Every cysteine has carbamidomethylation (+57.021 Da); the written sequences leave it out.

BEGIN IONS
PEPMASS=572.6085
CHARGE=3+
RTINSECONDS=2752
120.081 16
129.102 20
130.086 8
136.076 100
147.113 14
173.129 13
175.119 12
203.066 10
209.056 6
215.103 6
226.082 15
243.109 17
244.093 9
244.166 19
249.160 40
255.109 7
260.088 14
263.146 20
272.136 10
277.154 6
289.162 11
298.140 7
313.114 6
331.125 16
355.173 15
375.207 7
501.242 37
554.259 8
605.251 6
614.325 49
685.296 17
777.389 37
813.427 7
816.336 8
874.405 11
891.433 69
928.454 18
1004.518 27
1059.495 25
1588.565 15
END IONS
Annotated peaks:
y1	147.113
y2	244.166
y3	375.207
y7	813.427
y8	928.454
y9	1059.495
b2	243.109
y1-H2O	129.102
y1-NH3	130.086
b2-NH3	226.082
Candidate peptides:
1. NQVDSIMDTTHVMPK: firm
PTMs: none
Mass error: +1.1 ppm
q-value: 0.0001
Protein: Dymeclin (A0A3Q0KI24)
Location: 359-373
Species: Schistosoma mansoni
Neutral mass: 1714.804 Da
Residues whose order the peaks leave open: N1-Q2, V3-I6, T9-V12

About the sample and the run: Source organism: Schistosoma mansoni. Conditions of this sample: material: esophageal fragment; time: adult, 45 days after mouse infection. The peptides come from proteins digested with trypsin.